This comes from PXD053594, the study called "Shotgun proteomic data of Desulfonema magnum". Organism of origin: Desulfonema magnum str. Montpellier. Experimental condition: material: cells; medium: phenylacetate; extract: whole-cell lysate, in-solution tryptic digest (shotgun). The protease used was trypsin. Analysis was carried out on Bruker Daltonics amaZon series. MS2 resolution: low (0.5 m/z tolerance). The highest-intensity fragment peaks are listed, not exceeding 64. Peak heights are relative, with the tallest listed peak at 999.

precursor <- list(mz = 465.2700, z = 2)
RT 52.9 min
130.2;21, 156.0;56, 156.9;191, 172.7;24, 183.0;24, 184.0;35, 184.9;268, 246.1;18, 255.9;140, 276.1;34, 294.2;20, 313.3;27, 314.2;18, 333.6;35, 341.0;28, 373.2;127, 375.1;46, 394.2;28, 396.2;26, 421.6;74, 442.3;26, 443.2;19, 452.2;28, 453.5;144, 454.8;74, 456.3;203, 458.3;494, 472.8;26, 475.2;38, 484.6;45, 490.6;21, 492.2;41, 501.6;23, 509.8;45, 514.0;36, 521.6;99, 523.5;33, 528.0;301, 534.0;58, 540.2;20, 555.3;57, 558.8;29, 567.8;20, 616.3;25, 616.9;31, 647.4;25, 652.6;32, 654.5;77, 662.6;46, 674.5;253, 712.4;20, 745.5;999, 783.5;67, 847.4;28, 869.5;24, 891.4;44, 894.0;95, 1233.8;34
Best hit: ALAGELVEK (99%)
Modifications: none | Formula: C41H72N10O14 | Monoisotopic mass: 928.5229 Da | Explained intensity: 52% | Bonds covered: 7 of 8 | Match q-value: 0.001 | Protein match: Pyruvate carboxylase subunit B, PycB-like (dnm_059070, A0A975GQF6) | Protein positions: 506-514 | Protein's organism: Desulfonema magnum | Order not fixed by the main ion series: A1-L2
Peak annotations:
mz,ion
276.1,y2 +EK
375.1,y3 +V
674.5,y6 +GEL
745.5,y7 +A
373.2,y7++
184.9,b2 +AL
255.9,b3 +A
313.3,b4 +G
442.3,b5 +E
555.3,b6 +L
654.5,b7 +V
783.5,b8 +E
130.2,y1-NH3
156.9,a2
456.3,precursor-H2O++